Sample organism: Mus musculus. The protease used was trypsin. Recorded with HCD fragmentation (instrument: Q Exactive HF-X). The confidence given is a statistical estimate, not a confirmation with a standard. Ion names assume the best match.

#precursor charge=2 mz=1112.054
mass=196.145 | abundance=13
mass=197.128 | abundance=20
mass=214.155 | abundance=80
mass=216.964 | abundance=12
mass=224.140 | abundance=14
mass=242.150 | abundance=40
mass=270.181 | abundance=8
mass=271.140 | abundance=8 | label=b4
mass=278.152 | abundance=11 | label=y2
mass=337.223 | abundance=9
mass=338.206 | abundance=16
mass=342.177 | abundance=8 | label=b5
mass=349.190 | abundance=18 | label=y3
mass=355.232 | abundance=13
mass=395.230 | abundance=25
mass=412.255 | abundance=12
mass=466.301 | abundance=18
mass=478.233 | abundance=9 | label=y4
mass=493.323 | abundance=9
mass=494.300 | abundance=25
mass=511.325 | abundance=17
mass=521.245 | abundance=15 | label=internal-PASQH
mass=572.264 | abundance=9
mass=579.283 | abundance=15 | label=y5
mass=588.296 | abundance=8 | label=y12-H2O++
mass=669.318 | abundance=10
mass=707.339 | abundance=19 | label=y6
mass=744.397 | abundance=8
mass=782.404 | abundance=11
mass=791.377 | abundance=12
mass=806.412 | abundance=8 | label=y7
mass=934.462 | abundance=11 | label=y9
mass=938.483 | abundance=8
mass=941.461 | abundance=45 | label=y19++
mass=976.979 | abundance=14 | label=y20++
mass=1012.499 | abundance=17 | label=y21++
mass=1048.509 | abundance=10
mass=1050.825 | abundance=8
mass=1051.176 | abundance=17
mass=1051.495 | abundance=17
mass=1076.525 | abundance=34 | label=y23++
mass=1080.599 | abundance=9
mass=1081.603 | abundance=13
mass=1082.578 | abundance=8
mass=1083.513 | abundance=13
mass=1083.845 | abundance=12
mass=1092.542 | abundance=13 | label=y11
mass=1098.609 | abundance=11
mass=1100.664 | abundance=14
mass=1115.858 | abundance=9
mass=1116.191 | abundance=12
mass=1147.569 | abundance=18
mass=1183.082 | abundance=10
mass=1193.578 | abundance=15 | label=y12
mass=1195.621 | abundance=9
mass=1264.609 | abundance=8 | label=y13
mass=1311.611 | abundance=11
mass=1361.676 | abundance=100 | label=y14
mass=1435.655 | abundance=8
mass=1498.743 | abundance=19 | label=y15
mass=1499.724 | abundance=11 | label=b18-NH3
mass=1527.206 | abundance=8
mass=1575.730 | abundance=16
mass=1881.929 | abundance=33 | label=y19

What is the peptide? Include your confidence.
{"AGAAAPASQHPATGTGAVQTEAMK": 0.90}

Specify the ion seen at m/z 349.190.
mz=349.190; ion=y3; description=the last 3 residues (AMK), charge 1+

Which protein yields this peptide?
Caprin-1 (Caprin1, Q60865), residues 30 to 53 (shared; other genes: 1).

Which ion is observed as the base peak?
Ion: y14. m/z: 1361.676. Corresponds to the last 14 residues (PATGTGAVQTEAMK), charge 1+.